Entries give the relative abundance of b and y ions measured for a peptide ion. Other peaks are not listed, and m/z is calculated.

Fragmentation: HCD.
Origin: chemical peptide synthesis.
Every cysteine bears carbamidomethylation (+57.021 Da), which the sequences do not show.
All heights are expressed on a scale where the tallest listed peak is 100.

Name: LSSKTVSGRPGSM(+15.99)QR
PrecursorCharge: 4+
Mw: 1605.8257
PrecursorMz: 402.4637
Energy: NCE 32
data:
- [175.119, 6, "y1"]
- [201.123, 8, "b2"]
- [346.163, 5, "y6++"]
- [440.566, 14, "y12+++"]
- [452.725, 11, "y8++"]
- [469.577, 6, "y13+++"]
- [496.241, 49, "y9++"]
- [498.588, 46, "y14+++"]
- [517.298, 3, "b5"]
- [545.775, 49, "y10++"]
- [596.299, 100, "y11++"]
- [660.346, 16, "y12++"]
- [691.319, 6, "y6"]

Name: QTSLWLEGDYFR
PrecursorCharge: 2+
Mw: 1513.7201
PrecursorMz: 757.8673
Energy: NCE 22
data:
- [175.119, 6, "y1"]
- [230.114, 29, "b2"]
- [317.146, 7, "b3"]
- [322.187, 6, "y2"]
- [430.230, 16, "b4"]
- [485.251, 12, "y3"]
- [543.256, 12, "y8++"]
- [599.798, 3, "y9++"]
- [600.278, 14, "y4"]
- [616.309, 14, "b5"]
- [643.314, 3, "y10++"]
- [657.299, 57, "y5"]
- [693.838, 3, "y11++"]
- [729.393, 9, "b6"]
- [786.342, 79, "y6"]
- [858.436, 7, "b7"]
- [899.426, 100, "y7"]
- [1030.484, 2, "b9"]
- [1085.505, 76, "y8"]
- [1198.589, 16, "y9"]
- [1285.621, 35, "y10"]
- [1340.616, 2, "b11"]
- [1386.669, 4, "y11"]

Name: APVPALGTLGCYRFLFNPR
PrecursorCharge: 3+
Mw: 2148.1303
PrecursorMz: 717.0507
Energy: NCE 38
data:
- [169.097, 100, "b2"]
- [175.119, 14, "y1"]
- [268.166, 10, "b3"]
- [272.172, 12, "y2"]
- [365.218, 2, "b4"]
- [386.215, 3, "y3"]
- [436.255, 1, "b5"]
- [533.283, 4, "y4"]
- [556.804, 1, "y8++"]
- [636.819, 1, "y9++"]
- [646.367, 3, "y5"]
- [665.330, 7, "y10++"]
- [721.872, 7, "y11++"]
- [772.396, 6, "y12++"]
- [793.436, 5, "y6"]
- [800.906, 33, "y13++"]
- [857.448, 32, "y14++"]
- [892.967, 27, "y15++"]
- [941.493, 85, "y16++"]
- [991.027, 10, "y17++"]
- [1329.652, 1, "y10"]
- [1442.736, 1, "y11"]

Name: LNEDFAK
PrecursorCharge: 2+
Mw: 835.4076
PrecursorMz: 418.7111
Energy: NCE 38
data:
- [147.113, 84, "y1"]
- [218.150, 100, "y2"]
- [228.134, 21, "b2"]
- [365.218, 82, "y3"]
- [480.245, 47, "y4"]
- [609.288, 32, "y5"]
- [619.272, 4, "b5"]
- [723.331, 43, "y6"]

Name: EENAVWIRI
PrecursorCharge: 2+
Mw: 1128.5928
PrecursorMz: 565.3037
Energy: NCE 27
data:
- [132.102, 3, "y1"]
- [259.092, 10, "b2"]
- [288.203, 19, "y2"]
- [343.721, 2, "y5++"]
- [373.135, 7, "b3"]
- [401.287, 17, "y3"]
- [444.173, 8, "b4"]
- [543.241, 2, "b5"]
- [587.366, 100, "y4"]
- [686.435, 45, "y5"]
- [729.320, 1, "b6"]
- [757.472, 17, "y6"]
- [871.515, 31, "y7"]

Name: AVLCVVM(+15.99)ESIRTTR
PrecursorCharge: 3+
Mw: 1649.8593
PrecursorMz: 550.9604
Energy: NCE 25
data:
- [171.113, 27, "b2"]
- [284.197, 7, "b3"]
- [367.219, 1, "y6++"]
- [431.741, 1, "y7++"]
- [444.228, 3, "b4"]
- [505.258, 9, "y8++"]
- [543.296, 1, "b5"]
- [554.793, 30, "y9++"]
- [604.327, 61, "y10++"]
- [684.342, 100, "y11++"]
- [740.884, 99, "y12++"]
- [790.418, 1, "y13++"]

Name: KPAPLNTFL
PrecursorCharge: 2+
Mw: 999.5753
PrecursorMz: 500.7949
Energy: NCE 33
data:
- [132.102, 32, "y1"]
- [226.155, 9, "b2"]
- [279.170, 26, "y2"]
- [297.192, 17, "b3"]
- [311.190, 5, "b6++"]
- [361.713, 10, "b7++"]
- [394.245, 6, "b4"]
- [494.261, 2, "y4"]
- [507.329, 23, "b5"]
- [621.372, 45, "b6"]
- [704.398, 44, "y6"]
- [722.420, 100, "b7"]
- [869.488, 29, "b8"]

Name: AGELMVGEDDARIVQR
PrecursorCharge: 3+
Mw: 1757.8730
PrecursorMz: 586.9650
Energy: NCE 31
data:
- [129.066, 10, "b2"]
- [175.119, 5, "y1"]
- [258.108, 27, "b3"]
- [303.178, 1, "y2"]
- [371.193, 9, "b4"]
- [371.738, 20, "y6++"]
- [402.246, 1, "y3"]
- [429.251, 8, "y7++"]
- [486.765, 6, "y8++"]
- [502.233, 5, "b5"]
- [515.330, 2, "y4"]
- [551.286, 4, "y9++"]
- [579.797, 85, "y10++"]
- [601.301, 2, "b6"]
- [629.331, 96, "y11++"]
- [694.851, 100, "y12++"]
- [751.393, 41, "y13++"]
- [815.914, 6, "y14++"]
- [844.425, 8, "y15++"]
- [857.495, 1, "y7"]

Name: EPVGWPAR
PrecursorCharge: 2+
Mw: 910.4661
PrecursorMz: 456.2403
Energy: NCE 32
data:
- [175.119, 22, "y1"]
- [227.103, 2, "b2"]
- [246.156, 4, "y2"]
- [265.148, 1, "y4++"]
- [343.209, 100, "y3"]
- [383.193, 1, "b4"]
- [391.719, 3, "y7++"]
- [529.288, 14, "y4"]
- [569.272, 1, "b5"]
- [586.310, 62, "y5"]
- [685.378, 24, "y6"]
- [782.431, 1, "y7"]